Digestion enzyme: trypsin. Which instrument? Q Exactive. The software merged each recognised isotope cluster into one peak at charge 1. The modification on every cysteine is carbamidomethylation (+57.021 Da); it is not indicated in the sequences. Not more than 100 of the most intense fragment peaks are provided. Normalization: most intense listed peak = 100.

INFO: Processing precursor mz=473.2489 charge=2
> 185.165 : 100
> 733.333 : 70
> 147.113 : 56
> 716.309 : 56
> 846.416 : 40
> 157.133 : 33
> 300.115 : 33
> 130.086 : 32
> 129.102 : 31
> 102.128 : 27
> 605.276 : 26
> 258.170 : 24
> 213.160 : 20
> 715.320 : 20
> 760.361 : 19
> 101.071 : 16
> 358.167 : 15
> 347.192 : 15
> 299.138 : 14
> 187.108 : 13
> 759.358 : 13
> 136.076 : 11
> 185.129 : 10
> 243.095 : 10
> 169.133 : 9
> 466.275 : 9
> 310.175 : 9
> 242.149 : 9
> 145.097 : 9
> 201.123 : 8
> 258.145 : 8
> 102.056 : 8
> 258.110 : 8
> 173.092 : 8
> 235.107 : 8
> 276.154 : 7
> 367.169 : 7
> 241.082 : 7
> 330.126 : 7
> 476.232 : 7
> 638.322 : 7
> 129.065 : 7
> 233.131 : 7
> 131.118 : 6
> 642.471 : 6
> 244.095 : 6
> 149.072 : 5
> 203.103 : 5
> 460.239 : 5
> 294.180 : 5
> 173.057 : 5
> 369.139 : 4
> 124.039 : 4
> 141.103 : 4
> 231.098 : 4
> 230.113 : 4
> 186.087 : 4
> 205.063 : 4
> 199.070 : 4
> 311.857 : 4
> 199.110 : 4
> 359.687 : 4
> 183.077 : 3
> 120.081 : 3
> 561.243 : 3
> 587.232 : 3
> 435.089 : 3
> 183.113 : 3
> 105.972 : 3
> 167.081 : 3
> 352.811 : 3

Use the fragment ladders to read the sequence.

The precursor is at m/z 473.2489, its charge is 2+, and its neutral mass is 944.483 Da.

Reading from the C-terminal end, the y series starts at water plus a proton (19.018):
y1 147.113: +128.095 = K
y2 276.154: +129.041 = E
y3 347.192: +71.038 = A
y4 476.232: +129.040 = E
y5 605.276: +129.044 = E
y6 733.333: +128.057 = Q
y7 846.416: +113.083 = L/I
Beyond the last y ion, up to the whole peptide (MH+): 99.07 = V

matched_peptide = VLQEEAEK; calculated_mass = 944.481 Da. These steps cannot tell L from I.

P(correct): 0.99
Peak identities:
* 147.113 = y1+
* 276.154 = y2+
* 347.192 = y3+
* 476.232 = y4+
* 605.276 = y5+
* 733.333 = y6+
* 367.169 = y6++
* 846.416 = y7+
* 213.160 = b2+
* 129.102 = y1-H2O+
* 130.086 = y1-NH3+
* 258.145 = y2-H2O+
* 715.320 = y6-H2O+
* 716.309 = y6-NH3+
* 358.167 = y6-H2O++
* 185.165 = a2+
* 230.113 = int. QE-CO
* 242.149 = int. LQ
* 258.110 = int. QE
* 330.126 = int. EEA
* 101.071 = Q immonium
* 102.056 = E immonium